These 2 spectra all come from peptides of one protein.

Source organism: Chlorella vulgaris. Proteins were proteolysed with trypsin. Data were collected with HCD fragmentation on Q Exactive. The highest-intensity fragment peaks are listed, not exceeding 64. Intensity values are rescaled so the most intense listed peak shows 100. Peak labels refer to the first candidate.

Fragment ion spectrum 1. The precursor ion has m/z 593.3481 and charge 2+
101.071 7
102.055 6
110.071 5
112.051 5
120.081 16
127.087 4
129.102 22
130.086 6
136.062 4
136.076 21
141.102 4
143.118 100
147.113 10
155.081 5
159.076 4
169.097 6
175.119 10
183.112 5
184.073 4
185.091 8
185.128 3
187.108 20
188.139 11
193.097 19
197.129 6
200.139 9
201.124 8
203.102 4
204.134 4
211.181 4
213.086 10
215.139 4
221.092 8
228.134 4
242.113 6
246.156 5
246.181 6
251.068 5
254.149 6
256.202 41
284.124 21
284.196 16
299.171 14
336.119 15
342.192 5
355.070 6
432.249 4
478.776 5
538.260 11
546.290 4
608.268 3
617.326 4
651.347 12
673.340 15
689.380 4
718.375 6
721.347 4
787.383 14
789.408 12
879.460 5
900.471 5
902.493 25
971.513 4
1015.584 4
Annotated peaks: a1 (143.118), a2 (256.202), y9 (902.493), y1-H2O (129.102), b2 (284.196), y8 (789.408), y1 (147.113), y1-NH3 (130.086), y7 (718.375), imm(E) (102.055), y2 (246.181), y5 (546.290), y10 (1015.584), y4 (432.249), y6 (617.326)
Proposed peptide: (+57.02)-ILLATANGEVK
Est. probability: 0.85
Other possibilities: another sequence or form [0.15]

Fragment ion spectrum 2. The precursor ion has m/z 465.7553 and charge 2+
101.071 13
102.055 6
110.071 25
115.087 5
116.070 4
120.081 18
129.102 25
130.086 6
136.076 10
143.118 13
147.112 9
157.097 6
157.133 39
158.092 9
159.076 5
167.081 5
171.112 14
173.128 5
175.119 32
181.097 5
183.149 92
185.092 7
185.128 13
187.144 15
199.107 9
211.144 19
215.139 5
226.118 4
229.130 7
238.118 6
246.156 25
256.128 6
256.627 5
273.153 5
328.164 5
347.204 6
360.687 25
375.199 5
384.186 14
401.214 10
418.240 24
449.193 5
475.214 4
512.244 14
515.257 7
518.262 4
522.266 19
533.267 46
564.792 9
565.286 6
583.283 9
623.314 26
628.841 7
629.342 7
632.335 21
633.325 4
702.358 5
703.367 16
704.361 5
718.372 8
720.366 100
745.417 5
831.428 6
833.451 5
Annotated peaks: y6 (720.366), a2 (183.149), y1 (175.119), y5 (623.314), y2 (246.156), y6++ (360.687), b2 (211.144), y4 (522.266), imm(F) (120.081), PT-CO internal (171.112), y1-NH3 (158.092), PT internal (199.107), y2-NH3 (229.130), imm(E) (102.055), y6-H2O (702.358), y3 (375.199), y7 (833.451), PT-H2O internal (181.097), PTFE internal (475.214)
Proposed peptide: PLPTFEAR
Est. probability: 0.99

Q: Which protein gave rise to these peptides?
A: Rieske domain-containing protein (D9Q98_004874, A0A9D4TN97).

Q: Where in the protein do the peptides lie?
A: ILLATANGEVK (55-65), PLPTFEAR (133-140).

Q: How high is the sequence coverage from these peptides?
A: 13% coverage, from 19 of 151 residues.